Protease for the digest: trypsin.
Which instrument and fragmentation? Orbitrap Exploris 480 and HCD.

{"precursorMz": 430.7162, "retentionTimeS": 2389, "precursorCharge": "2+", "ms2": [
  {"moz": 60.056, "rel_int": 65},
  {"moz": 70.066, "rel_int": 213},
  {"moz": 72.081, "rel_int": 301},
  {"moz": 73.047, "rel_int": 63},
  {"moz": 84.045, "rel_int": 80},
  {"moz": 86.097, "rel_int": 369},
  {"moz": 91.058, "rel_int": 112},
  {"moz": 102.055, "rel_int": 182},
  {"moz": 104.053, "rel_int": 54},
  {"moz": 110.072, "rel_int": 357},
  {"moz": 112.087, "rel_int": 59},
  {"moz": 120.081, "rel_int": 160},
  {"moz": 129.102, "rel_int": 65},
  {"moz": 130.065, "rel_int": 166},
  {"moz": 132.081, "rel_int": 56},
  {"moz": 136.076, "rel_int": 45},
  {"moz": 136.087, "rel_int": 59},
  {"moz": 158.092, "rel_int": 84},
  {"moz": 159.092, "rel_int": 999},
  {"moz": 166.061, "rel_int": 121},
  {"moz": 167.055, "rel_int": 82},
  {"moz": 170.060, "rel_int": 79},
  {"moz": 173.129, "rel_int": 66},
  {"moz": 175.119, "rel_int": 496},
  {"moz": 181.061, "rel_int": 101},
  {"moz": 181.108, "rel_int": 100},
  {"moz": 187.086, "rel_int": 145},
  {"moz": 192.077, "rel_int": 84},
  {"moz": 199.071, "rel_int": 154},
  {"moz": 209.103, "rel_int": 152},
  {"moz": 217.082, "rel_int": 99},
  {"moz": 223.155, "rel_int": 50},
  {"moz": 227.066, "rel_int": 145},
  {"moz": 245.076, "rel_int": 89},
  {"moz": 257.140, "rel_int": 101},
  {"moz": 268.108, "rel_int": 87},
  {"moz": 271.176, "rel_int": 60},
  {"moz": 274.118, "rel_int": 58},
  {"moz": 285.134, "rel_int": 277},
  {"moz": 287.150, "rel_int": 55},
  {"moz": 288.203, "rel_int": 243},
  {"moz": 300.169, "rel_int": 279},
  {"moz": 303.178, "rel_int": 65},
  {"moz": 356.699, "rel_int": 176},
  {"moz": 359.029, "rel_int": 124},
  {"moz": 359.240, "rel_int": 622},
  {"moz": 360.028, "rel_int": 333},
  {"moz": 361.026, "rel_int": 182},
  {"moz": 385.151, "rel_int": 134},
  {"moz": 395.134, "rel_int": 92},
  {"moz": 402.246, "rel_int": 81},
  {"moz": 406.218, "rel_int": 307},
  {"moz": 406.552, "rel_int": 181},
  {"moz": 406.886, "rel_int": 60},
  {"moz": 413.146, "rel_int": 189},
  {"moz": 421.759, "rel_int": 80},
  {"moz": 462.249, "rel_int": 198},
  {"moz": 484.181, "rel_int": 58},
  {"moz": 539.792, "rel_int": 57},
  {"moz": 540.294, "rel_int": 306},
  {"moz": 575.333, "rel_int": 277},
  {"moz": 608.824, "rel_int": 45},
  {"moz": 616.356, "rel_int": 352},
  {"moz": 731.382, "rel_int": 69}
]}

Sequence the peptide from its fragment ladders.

The 2+ precursor at m/z 430.7162 corresponds to a neutral mass of 859.418 Da.

y-ion ladder, read starting at the C-terminus, from H2O plus a proton (19.018):
y1 175.119: +156.101 = R
y2 288.203: +113.084 = L/I
y3 359.240: +71.037 = A
y5 616.356: +257.116 = a mass that would fit A + W, or E + Q
y6 731.382: +115.026 = D
From the end of the y ladder to the whole peptide (MH+): 129.04 = E

The steps fix ED<gap 257.116>ALR, where a mass stands for residues that they leave open. Any L could be I.

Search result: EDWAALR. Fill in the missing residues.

257.116 = WA (calculated 257.116)
Total: 859.419 Da calculated, 859.418 Da from the precursor.

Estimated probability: 99%
Marked peaks: 84.045 imm E-H2O, 86.097 imm L/I, 102.055 a1, 112.087 imm R-NH3, 158.092 y1-NH3, 159.092 imm W, 175.119 y1, 217.082 a2, 227.066 b2-H2O, 245.076 b2, 271.176 y2-NH3, 288.203 y2, 300.169 y5-NH3++, 359.240 y3, 413.146 b3-H2O, 484.181 b4-H2O, 616.356 y5, 731.382 y6